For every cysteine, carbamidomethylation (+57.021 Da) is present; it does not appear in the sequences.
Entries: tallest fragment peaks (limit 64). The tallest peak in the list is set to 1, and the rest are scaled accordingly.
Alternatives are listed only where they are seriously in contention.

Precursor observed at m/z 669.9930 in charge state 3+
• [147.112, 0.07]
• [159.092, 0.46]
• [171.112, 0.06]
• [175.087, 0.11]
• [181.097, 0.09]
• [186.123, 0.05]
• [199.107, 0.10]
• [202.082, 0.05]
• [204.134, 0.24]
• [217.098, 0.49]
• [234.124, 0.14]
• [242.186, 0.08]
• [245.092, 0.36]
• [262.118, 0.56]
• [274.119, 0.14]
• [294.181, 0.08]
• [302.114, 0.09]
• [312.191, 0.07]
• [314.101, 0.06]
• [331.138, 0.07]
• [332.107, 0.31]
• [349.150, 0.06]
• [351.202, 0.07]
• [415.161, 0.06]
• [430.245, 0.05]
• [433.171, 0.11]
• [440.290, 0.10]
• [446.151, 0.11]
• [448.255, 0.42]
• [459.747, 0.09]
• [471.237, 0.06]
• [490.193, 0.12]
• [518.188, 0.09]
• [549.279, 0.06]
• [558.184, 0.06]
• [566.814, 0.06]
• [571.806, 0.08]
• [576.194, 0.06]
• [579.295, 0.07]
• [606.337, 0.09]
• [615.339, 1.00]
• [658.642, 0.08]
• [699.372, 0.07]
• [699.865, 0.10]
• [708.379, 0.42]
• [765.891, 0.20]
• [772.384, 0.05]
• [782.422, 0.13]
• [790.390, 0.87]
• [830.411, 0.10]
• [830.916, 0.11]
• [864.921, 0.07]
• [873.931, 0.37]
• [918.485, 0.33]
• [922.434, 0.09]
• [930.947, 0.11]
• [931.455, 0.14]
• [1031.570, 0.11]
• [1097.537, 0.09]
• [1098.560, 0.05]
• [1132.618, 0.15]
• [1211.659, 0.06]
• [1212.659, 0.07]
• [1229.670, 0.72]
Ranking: {"FNSEDWPTIKPNMPFGK": 0.99}
Modified residues: none | Chemical formula: C93H134N22O26S | Theoretical neutral mass: 2006.9560 Da | Precursor mass error: +0.6 ppm | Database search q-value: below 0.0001 | Protein match: glutathione transferase (NEZAVI_LOCUS15187, A0A9P0HT12) | Location: 34-50 | Organism: Nezara viridula | Observed mass: 2006.957 Da
Peak annotations:
• [147.112, 0.07] = y1
• [159.092, 0.46] = Imm-W
• [171.112, 0.06] = int. PT-CO
• [175.087, 0.11] = ?
• [181.097, 0.09] = int. PT-H2O
• [186.123, 0.05] = y2-H2O
• [199.107, 0.10] = int. PT
• [202.082, 0.05] = int. NS
• [204.134, 0.24] = y2
• [217.098, 0.49] = ?
• [234.124, 0.14] = a2
• [242.186, 0.08] = int. IK
• [245.092, 0.36] = b2-NH3
• [262.118, 0.56] = b2
• [274.119, 0.14] = int. DW-CO
• [294.181, 0.08] = int. PTI-H2O
• [302.114, 0.09] = int. DW
• [312.191, 0.07] = int. PTI
• [314.101, 0.06] = ?
• [331.138, 0.07] = b3-H2O
• [332.107, 0.31] = int. SED
• [349.150, 0.06] = b3
• [351.202, 0.07] = y3
• [415.161, 0.06] = ?
• [430.245, 0.05] = y4-H2O
• [433.171, 0.11] = ?
• [440.290, 0.10] = int. PTIK
• [446.151, 0.11] = int. NSED
• [448.255, 0.42] = y4
• [459.747, 0.09] = y8(2+)
• [471.237, 0.06] = int. KPNM
• [490.193, 0.12] = ?
• [518.188, 0.09] = int. SEDW
• [549.279, 0.06] = ?
• [558.184, 0.06] = ?
• [566.814, 0.06] = y10(2+)
• [571.806, 0.08] = ?
• [576.194, 0.06] = b5-NH3
• [579.295, 0.07] = y5
• [606.337, 0.09] = y11-H2O(2+)
• [615.339, 1.00] = y11(2+)
• [658.642, 0.08] = ?
• [699.372, 0.07] = y12-H2O(2+)
• [699.865, 0.10] = y12-NH3(2+)
• [708.379, 0.42] = y12(2+)
• [765.891, 0.20] = y13(2+)
• [772.384, 0.05] = ?
• [782.422, 0.13] = ?
• [790.390, 0.87] = y7
• [830.411, 0.10] = y14(2+)
• [830.916, 0.11] = y14(2+) M+1
• [864.921, 0.07] = y15-H2O(2+)
• [873.931, 0.37] = y15(2+)
• [918.485, 0.33] = y8
• [922.434, 0.09] = b16-H2O(2+)
• [930.947, 0.11] = y16(2+)
• [931.455, 0.14] = y16(2+) M+1
• [1031.570, 0.11] = y9
• [1097.537, 0.09] = ?
• [1098.560, 0.05] = ?
• [1132.618, 0.15] = y10
• [1211.659, 0.06] = y11-H2O
• [1212.659, 0.07] = y11-H2O M+1
• [1229.670, 0.72] = y11

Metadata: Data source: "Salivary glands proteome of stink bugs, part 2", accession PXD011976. Organism: Nezara viridula. Digestion was done with trypsin. Spectra from Q Exactive Plus.